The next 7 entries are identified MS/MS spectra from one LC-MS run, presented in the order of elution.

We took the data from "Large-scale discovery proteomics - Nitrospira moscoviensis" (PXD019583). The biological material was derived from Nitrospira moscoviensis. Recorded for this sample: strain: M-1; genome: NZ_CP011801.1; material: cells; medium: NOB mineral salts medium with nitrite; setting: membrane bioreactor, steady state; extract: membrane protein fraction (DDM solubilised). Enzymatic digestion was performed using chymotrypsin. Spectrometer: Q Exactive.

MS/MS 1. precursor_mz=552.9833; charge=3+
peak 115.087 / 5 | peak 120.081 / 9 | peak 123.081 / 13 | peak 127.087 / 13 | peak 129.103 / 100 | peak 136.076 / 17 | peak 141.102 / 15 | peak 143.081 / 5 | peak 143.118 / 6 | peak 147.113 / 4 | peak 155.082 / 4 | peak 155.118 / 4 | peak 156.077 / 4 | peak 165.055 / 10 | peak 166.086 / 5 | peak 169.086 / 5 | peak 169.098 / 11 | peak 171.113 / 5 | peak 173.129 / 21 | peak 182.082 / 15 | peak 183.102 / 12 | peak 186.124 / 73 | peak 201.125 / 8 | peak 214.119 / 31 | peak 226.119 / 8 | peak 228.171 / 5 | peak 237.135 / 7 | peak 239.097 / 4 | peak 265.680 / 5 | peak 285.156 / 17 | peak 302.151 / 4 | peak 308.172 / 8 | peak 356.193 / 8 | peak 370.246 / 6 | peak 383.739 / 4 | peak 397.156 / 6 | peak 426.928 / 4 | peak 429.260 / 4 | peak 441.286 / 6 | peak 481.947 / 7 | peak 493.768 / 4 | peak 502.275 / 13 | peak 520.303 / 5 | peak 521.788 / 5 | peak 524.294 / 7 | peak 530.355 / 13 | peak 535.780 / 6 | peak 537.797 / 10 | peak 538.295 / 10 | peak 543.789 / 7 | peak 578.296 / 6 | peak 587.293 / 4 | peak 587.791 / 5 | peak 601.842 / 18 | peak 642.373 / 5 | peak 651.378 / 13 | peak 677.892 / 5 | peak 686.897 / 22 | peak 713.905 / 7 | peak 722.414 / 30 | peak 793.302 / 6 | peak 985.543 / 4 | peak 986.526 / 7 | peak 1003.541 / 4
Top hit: NVAAVKAPGFGDRRKA
Assignment confidence: 0.90
Other contenders: n/a
Modifications: none
Theoretical neutral mass: 1655.9220 Da
Peak assignments:
  186.124 a2
  214.119 b2
  722.414 y14 2+
  686.897 y13 2+
  601.842 y11 2+
  285.156 b3
  141.102 AP-CO internal
  502.275 y9 2+
  651.378 y12 2+
  530.355 y4
  127.087 PG-CO internal
  169.098 AP internal
  538.295 y10 2+ M+1
  537.797 y10 2+
  120.081 F immonium
  201.125 y2-NH3
  356.193 b4
  226.119 APG internal
  481.947 y14 3+
  986.526 y9-NH3
  713.905 y14-NH3 2+
  143.118 VA-CO internal
  370.246 AAVK internal
  677.892 y13-H2O 2+
  265.680 y4 2+
  171.113 VA internal
  115.087 AA-CO internal
  642.373 y12-H2O 2+
  143.081 AA internal
  228.171 VK internal
  155.082 PG internal
  302.151 PGF internal
  493.768 y9-NH3 2+
  1003.541 y9
  985.543 y9-H2O

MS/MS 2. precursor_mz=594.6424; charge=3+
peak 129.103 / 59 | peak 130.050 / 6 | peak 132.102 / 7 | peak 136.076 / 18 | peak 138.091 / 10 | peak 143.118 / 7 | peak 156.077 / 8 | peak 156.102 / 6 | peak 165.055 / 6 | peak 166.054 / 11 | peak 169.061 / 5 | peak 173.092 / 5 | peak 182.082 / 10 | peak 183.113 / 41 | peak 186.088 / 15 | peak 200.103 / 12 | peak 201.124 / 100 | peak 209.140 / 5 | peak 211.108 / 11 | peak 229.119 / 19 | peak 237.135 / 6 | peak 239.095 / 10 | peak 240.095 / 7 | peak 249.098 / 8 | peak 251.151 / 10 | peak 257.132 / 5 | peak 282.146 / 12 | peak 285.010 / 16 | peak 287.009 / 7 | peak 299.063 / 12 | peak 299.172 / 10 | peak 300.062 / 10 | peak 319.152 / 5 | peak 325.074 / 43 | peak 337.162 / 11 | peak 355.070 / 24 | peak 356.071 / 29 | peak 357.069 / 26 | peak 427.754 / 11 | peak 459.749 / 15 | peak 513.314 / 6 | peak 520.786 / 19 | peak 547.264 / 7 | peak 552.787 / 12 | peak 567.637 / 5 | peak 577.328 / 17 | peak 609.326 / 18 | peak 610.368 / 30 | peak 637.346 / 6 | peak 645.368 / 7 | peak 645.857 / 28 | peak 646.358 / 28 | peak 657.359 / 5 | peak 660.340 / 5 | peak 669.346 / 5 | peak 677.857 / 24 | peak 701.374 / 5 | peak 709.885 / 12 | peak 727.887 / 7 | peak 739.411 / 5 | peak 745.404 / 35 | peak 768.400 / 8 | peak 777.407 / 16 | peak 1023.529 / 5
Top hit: EVAQHLGENRVRGVAM(ox)
Assignment confidence: 0.90
Other contenders: n/a
Modifications: oxidation on M16
Theoretical neutral mass: 1780.9003 Da
Peak assignments:
  201.124 a2
  745.404 y14-CH4SO 2+
  646.358 y12-CH4SO 2+ M+1
  645.857 y12-CH4SO 2+
  677.857 y12 2+
  229.119 b2
  520.786 y10-CH4SO 2+
  609.326 y11 2+
  577.328 y11-CH4SO 2+
  777.407 y14 2+
  459.749 y8 2+
  552.787 y10 2+
  282.146 b3-H2O
  337.162 AQH internal
  427.754 y8-CH4SO 2+
  166.054 y1
  211.108 b2-H2O
  299.172 VAQ internal
  768.400 y14-H2O 2+
  547.264 b5-H2O
  173.092 y2-CH4SO
  669.346 y12-NH3 2+

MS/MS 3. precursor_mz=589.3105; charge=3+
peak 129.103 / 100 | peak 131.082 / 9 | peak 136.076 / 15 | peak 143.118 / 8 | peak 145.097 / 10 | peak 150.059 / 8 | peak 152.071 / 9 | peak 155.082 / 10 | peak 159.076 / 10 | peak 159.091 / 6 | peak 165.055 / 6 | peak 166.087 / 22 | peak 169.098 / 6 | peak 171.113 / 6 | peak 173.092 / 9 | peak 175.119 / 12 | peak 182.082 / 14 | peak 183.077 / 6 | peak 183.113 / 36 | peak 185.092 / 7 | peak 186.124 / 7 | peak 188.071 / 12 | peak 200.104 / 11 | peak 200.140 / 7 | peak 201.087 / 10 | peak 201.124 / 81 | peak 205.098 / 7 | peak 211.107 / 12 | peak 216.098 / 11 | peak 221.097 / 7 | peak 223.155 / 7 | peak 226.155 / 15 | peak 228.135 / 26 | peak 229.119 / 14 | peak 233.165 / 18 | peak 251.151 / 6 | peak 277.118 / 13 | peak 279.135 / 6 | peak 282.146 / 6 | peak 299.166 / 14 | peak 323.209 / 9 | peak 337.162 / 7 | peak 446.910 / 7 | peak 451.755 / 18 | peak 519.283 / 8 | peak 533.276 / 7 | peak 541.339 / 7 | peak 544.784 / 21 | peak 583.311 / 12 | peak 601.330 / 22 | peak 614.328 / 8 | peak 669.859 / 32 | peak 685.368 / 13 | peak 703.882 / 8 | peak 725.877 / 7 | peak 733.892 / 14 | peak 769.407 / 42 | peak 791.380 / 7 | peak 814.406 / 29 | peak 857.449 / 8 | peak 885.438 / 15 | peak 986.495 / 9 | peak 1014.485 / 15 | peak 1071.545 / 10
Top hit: EVAQHLGENRVRGVAM
Assignment confidence: 0.99
Other contenders: n/a
Modifications: none
Theoretical neutral mass: 1764.9053 Da
Peak assignments:
  201.124 a2
  769.407 y14 2+
  669.859 y12 2+
  228.135 GVA internal
  601.330 y11 2+
  544.784 y10 2+
  451.755 y8 2+
  229.119 b2
  733.892 y13 2+
  583.311 prec-H2O 3+
  211.107 b2-H2O
  1071.545 y10-NH3
  150.059 y1
  221.097 y2
  337.162 AQH internal
  282.146 b3-H2O

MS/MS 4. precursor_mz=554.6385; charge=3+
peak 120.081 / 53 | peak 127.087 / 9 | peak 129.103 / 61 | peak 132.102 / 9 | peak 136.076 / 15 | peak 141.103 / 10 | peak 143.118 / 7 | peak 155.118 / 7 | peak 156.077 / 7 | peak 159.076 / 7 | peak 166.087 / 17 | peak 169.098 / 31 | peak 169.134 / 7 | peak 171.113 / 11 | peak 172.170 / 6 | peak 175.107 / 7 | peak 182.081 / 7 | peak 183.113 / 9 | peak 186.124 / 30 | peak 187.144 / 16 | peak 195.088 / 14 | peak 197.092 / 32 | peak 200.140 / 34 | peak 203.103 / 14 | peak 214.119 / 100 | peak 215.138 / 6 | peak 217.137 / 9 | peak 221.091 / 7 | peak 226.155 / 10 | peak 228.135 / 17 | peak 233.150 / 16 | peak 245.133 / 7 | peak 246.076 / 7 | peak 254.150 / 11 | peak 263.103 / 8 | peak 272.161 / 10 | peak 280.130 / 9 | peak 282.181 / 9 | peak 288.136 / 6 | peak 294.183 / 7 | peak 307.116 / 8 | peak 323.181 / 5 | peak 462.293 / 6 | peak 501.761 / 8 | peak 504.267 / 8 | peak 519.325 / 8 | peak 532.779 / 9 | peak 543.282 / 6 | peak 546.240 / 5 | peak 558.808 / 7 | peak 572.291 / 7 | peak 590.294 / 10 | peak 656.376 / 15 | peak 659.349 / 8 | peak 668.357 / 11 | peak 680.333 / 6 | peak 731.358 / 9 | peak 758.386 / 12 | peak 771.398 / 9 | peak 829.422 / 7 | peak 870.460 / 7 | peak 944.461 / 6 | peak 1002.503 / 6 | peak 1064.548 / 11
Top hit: VNIGTIGHVDHGKTTL
Assignment confidence: 0.99
Other contenders: n/a
Modifications: none
Theoretical neutral mass: 1660.8897 Da
Peak assignments:
  214.119 b2
  197.092 b2-NH3
  186.124 a2
  233.150 y2
  656.376 y6
  254.150 IGT-H2O internal
  1064.548 y10
  668.357 y13 2+
  272.161 IGT internal
  132.102 y1
  532.779 y10 2+
  771.398 y7
  504.267 y9 2+
  659.349 y13-H2O 2+
  870.460 y8
  215.138 y2-H2O
  462.293 y4
  323.181 HGK internal

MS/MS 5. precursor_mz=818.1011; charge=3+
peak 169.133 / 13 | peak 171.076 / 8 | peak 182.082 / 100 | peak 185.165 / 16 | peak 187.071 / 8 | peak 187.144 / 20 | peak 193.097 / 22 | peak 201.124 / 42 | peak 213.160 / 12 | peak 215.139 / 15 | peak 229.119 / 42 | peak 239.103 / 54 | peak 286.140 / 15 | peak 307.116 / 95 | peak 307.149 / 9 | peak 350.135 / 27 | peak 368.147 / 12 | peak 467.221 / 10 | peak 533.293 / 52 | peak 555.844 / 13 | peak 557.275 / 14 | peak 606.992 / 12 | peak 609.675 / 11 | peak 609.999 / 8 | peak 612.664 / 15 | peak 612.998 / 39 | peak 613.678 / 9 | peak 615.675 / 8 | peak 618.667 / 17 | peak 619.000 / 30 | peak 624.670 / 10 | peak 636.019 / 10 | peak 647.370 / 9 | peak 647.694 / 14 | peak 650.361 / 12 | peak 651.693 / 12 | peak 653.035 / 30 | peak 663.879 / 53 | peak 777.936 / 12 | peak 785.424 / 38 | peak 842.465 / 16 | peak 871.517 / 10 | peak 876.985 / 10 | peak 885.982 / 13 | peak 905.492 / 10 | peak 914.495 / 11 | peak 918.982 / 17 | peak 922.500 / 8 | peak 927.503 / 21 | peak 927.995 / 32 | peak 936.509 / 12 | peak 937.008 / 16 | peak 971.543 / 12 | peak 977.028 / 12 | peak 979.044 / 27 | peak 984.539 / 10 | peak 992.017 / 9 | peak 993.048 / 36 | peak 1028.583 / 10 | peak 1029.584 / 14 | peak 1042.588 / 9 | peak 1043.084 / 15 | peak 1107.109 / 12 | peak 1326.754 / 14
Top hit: TDLGRAKRVTIDKDNSTIVEGY at M+1
Assignment confidence: 0.90
Other contenders: n/a
Modifications: none
Theoretical neutral mass: 2450.2765 Da
Peak assignments:
  182.082 y1
  239.103 y2
  663.879 b12 2+
  993.048 b18 2+
  927.995 b17-NH3 2+
  350.135 y3-H2O
  927.503 b17-H2O 2+
  937.008 b17 2+ M+1
  842.465 b15 2+
  286.140 DLG internal
  1043.084 b19 2+ M+1
  1326.754 b12
  885.982 b16 2+
  936.509 b17 2+
  1107.109 b20 2+
  368.147 y3
  984.539 b18-NH3 2+
  876.985 b16-H2O 2+
  467.221 y4
  1042.588 b19 2+

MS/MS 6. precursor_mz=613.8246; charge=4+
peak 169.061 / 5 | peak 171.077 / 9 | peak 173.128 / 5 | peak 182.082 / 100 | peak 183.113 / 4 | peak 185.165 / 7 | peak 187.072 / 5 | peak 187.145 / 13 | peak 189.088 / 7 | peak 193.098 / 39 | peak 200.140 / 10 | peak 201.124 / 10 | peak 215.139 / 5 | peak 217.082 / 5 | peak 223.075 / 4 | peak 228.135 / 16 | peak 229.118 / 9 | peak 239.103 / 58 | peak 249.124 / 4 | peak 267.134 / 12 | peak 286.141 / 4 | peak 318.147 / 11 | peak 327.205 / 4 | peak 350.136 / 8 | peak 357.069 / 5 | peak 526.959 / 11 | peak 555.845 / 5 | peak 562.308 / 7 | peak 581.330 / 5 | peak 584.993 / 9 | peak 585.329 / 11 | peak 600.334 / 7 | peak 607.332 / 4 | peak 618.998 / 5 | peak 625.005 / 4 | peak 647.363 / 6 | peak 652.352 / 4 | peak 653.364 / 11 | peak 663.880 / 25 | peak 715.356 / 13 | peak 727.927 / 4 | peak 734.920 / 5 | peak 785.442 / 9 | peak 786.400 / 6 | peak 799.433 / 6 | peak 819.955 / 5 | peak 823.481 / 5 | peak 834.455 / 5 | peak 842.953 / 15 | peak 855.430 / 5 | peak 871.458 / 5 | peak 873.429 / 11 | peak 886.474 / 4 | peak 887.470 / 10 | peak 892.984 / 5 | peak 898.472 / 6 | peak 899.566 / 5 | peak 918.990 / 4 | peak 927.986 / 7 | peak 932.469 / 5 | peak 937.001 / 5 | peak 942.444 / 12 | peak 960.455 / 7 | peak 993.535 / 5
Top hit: TDLGRAKRVTIDKDN(deam)STIVEGY
Assignment confidence: 0.85
Other contenders: n/a
Modifications: deamidation on N15
Theoretical neutral mass: 2451.2605 Da
Peak assignments:
  182.082 y1
  239.103 y2
  663.880 b12 2+
  842.953 b15 2+
  187.145 TI-CO internal
  201.124 VT internal
  200.140 AK internal
  229.118 DL internal
  785.442 b14 2+
  350.136 y3-H2O
  927.986 b17-H2O 2+
  189.088 a2
  562.308 b15 3+
  187.072 EG internal
  937.001 b17 2+
  169.061 EG-H2O internal
  993.535 b18 2+
  173.128 VT-CO internal
  215.139 TI internal
  217.082 b2
  886.474 b16 2+
  183.113 VT-H2O internal
  625.005 b17 3+
  286.141 DLG internal
  727.927 b13 2+

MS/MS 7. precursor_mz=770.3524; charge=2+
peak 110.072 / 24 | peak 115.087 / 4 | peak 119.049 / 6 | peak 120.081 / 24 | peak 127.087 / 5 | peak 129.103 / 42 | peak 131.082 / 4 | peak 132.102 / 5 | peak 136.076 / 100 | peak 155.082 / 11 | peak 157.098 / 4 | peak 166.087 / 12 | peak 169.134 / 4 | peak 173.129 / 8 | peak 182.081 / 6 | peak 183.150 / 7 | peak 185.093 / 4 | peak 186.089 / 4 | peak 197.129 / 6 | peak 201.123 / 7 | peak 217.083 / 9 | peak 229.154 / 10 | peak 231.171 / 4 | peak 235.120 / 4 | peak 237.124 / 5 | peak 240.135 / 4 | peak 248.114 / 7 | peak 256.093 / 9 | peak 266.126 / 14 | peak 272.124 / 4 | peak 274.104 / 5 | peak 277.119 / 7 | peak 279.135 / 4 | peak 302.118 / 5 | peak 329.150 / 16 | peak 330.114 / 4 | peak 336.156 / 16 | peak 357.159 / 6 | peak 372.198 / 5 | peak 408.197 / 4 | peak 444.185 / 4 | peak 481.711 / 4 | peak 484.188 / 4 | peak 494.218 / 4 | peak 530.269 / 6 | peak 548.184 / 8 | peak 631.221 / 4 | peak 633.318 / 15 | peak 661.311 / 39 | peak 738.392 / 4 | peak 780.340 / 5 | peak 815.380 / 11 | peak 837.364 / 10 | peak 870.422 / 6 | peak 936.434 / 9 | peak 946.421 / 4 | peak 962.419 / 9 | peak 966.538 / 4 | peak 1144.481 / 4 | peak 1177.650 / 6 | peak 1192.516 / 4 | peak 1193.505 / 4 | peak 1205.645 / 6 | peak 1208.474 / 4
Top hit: SGARASMPGM(ox)MDTVL
Assignment confidence: 0.90
Other contenders: SGARASMPGMM(ox)DTVL (confidence 0.05)
Modifications: oxidation on M10
Theoretical neutral mass: 1538.6891 Da
Peak assignments (first sequence):
  661.311 b7
  633.318 a7
  815.380 b9
  962.419 b10
  530.269 b6
  372.198 b4
  132.102 y1
  231.171 y2
  1208.474 b12
  1144.481 b12-CH4SO
  481.711 b10 2+
  408.197 b9 2+